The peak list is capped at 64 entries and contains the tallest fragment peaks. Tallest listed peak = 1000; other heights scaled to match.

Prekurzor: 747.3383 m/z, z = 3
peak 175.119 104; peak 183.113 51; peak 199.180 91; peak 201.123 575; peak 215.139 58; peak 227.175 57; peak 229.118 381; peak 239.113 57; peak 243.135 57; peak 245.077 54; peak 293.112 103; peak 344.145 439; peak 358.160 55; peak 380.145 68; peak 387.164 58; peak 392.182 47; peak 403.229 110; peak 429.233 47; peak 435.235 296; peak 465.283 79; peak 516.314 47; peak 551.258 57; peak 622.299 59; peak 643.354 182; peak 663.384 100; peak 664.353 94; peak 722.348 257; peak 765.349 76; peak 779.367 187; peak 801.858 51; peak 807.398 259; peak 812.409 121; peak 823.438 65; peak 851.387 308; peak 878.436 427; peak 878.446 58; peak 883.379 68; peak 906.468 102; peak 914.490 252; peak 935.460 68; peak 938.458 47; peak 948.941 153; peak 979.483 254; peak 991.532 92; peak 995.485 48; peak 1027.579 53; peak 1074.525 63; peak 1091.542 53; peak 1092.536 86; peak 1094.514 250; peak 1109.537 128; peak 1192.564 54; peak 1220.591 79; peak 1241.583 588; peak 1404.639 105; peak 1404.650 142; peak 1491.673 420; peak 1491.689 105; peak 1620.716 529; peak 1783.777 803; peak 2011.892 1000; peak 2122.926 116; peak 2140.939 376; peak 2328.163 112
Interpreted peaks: 175.12 y1 +R, 435.24 y3 +PY, 722.35 y6 +TGE, 851.39 y7 +E, 979.48 y8 +K, 1094.51 y9 +D, 1241.58 y10 +F, 1404.64 y11 +Y, 1491.67 y12 +S, 1620.72 y13 +E, 1783.78 y14 +Y, 948.94 y15²⁺ +L, 2011.89 y16 +D, 2140.94 y17 +E, 229.12 b2 +VE, 344.15 b3 +D, 883.38 y14-H2O²⁺, 2122.93 y17-H2O, 201.12 a2, 245.08 internal ED, 293.11 internal YE, 358.16 internal EDL, 380.15 internal YES, 392.18 internal DLY
Peptide matches:
  VEDLYESYFDKETGEPYR [secure]
Mods: none; Monoisotopic mass: 2238.9957 Da; Share of listed intensity explained: 65%; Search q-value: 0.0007; Taxon: Flavobacterium johnsoniae; Observed mass: 2238.993 Da; Order not fixed by the main ion series: T13-E15, P16-Y17

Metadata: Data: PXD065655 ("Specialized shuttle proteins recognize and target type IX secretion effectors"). Sample species: Flavobacterium johnsoniae. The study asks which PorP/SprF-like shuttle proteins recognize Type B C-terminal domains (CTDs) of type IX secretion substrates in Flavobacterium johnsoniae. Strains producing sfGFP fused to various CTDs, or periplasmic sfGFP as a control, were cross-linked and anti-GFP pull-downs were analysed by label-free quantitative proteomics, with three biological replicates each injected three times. Sample conditions: strain: CJ1827 (streptomycin-resistant derivative of ATCC 17061); material: cell lysate; medium: Casitone Yeast Extract (CYE); extract: anti-GFP co-immunoprecipitation after DSSO cross-linking. Proteins were subjected to digestion with trypsin. The peptides were measured on Q Exactive Plus. Processing: isotope clusters collapsed and converted to charge 1; other peaks left as measured.